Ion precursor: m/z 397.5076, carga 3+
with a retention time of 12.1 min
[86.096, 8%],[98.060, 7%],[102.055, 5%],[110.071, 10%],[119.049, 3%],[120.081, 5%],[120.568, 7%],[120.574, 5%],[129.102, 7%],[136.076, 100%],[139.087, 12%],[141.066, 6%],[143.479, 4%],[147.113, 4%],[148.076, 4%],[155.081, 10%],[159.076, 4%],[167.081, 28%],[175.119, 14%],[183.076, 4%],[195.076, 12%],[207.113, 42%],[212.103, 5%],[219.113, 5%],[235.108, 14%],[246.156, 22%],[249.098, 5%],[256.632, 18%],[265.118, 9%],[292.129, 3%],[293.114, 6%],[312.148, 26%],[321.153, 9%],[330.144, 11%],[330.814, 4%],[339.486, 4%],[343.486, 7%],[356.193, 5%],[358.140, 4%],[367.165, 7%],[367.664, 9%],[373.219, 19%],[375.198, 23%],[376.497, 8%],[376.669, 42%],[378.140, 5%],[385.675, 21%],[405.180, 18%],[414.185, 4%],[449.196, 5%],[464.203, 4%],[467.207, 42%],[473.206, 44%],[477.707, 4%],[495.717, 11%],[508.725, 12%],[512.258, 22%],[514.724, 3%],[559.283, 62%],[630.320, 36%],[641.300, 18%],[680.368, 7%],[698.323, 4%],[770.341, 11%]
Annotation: {"136.076": "immonium Y", "207.113": "int AY-CO", "376.669": "y6-H2O(2+)", "467.207": "y7(2+)", "312.148": "y5-H2O(2+)", "375.198": "y3", "246.156": "y2", "512.258": "y4", "385.675": "y6(2+)", "256.632": "y4(2+)", "641.300": "y5", "235.108": "int AY", "175.119": "y1", "770.341": "y6", "110.071": "immonium H", "265.118": "int YE-CO", "321.153": "y5(2+)", "293.114": "int YE", "102.055": "immonium E", "159.076": "a1"}
Putative peptide: [+57.0215]-EAYEEHEAR
Match confidence: 0.35
Alternatives: E[+57.0215]AYEEHEAR, 0.15; EAYE[+57.0215]EHEAR, 0.05
The fragments leave the site open.
Neutral mass: 1189.501 Da

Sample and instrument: The sample comes from Caenorhabditis elegans. The study asks how the C. elegans dosage compensation condensin IDC is recruited to the X chromosomes and identifies SDC-3 as an adaptor binding the DPY-27 elbow. Purified recombinant condensin IDC subcomplexes and SDC-3 fragments were cross-linked with BS3 and analysed by cross-linking mass spectrometry to support cryo-EM structural modelling. Sample conditions: treatment: BS3 cross-linking; dose: 0.5 mM BS3; extract: in-gel trypsin digest of cross-linked bands. The proteins were cleaved with trypsin. The mass spectrometer used for acquisition was Orbitrap Ascend.